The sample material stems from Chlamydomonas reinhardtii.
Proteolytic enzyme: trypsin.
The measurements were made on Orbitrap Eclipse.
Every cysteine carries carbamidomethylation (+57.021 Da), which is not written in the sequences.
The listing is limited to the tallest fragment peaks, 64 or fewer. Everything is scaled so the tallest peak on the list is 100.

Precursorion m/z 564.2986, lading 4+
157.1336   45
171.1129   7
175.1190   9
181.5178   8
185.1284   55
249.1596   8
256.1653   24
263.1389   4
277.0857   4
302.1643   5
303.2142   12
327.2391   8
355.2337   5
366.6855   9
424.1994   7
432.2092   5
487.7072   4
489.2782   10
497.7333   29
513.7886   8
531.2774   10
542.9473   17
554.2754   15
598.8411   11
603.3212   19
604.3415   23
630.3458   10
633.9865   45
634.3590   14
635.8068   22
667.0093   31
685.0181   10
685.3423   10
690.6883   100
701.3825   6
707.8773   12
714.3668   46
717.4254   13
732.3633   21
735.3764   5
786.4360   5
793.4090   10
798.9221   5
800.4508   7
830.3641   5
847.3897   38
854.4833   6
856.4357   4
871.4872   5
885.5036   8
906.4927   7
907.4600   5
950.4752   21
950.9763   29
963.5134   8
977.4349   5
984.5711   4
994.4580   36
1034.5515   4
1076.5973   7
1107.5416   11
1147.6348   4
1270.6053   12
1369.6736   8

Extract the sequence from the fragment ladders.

The 4+ precursor ion, m/z 564.2986, has neutral mass 2253.165 Da.

y-ion series, C-terminus onward, starting at 19.018 (water plus a proton):
y1 175.1190: +156.1012 = R
y2 303.2142: +128.0952 = K
y? 489.2782: +186.0640 = a gap that could be W, or A + D, or E + G
y? 603.3212: +114.0430 = N
y? 732.3633: +129.0421 = E
y? 847.3897: +115.0264 = D
y? 994.4580: +147.0683 = F
y? 1107.5416: +113.0836 = L/I
y? 1270.6053: +163.0637 = Y
y? 1369.6736: +99.0683 = V
How far from the last y ion to MH+? 884.50 = a gap, not read here

b series, N-terminal residue first, counted from a proton (1.007):
b2 185.1284: +184.1211 = a gap that could be A + L/I
b3 256.1653: +71.0369 = A
b4 355.2337: +99.0684 = V
b? 786.4360: +431.2023 = a gap, not read here
b? 885.5036: +99.0676 = V
b? 984.5711: +99.0675 = V
b? 1147.6348: +163.0637 = Y

What the steps support is <gap 184.1211>AV<gap 431.2023>VVYLFDEN<gap 186.0640>KR; they leave the rest open. Each L may be isoleucine.

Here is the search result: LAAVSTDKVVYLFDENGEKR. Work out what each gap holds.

184.1211 Da is LA, whose residues add up to 184.121.
431.2023 Da is STDK, whose residues add up to 431.202.
186.0640 Da is GE, whose residues add up to 186.064.
Peptide mass: 2253.164 Da (calculated).

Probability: 99%
Matched peaks: 690.6883 y18^3; 185.1284 b2; 714.3668 y19^3; 157.1336 a2; 633.9865 y16^3; 847.3897 y7; 994.4580 y8; 667.0093 y17^3; 950.9763 y16^2 M+1; 497.7333 y8^2; 256.1653 b3; 635.8068 y10^2; 950.4752 y16^2; 732.3633 y6; 603.3212 y5; 554.2754 y9^2; 303.2142 y2; 1270.6053 y10; 1107.5416 y9; 685.3423 y11^2; 489.2782 y4; 175.1190 y1; 366.6855 y6^2; 1369.6736 y11; 327.2391 a4; 885.5036 b9; 424.1994 y7^2; 171.1129 int(AV); 302.1643 y5^2; 798.9221 y13^2; 432.2092 int(STDK); 977.4349 y8-NH3; 786.4360 b8; 830.3641 y7-NH3; 355.2337 b4; 263.1389 int(VY); 984.5711 b10; 1147.6348 b11; 856.4357 y14^2